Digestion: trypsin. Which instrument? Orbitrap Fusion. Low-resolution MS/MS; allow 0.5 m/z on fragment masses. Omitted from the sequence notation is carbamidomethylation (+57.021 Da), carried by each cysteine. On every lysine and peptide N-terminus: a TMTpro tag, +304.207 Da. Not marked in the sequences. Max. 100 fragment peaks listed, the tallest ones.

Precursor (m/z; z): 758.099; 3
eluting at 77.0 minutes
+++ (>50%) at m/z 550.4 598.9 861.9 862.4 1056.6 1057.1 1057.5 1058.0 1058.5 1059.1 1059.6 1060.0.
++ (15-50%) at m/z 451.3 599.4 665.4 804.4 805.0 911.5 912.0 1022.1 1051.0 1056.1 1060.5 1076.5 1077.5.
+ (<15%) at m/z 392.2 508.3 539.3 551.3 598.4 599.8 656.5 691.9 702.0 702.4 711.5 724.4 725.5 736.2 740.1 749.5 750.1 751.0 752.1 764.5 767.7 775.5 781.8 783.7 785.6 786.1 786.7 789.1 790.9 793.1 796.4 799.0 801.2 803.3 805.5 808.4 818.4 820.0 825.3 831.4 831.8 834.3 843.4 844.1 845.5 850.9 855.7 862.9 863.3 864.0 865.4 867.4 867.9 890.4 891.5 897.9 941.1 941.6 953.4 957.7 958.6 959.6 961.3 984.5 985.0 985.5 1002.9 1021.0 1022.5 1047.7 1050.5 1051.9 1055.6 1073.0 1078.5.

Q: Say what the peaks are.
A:
451.3 → y_1
550.4 → y_2
665.4 → y_3
764.5 → y_4
598.9 → y_5^2
656.5 → y_6^2
691.9 → y_7^2
786.1 → y_9^2
941.1 → y_11^2
392.2 → b_1
539.3 → b_2
702.4 → b_3
890.4 → b_5
1076.5 → b_7
804.4 → b_9^2
861.9 → b_10^2
911.5 → b_11^2
551.3 → y_2+i
891.5 → b_5+i
1077.5 → b_7+i

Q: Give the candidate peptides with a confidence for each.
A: SFYGMADKVDVK
Posterior probability: 0.99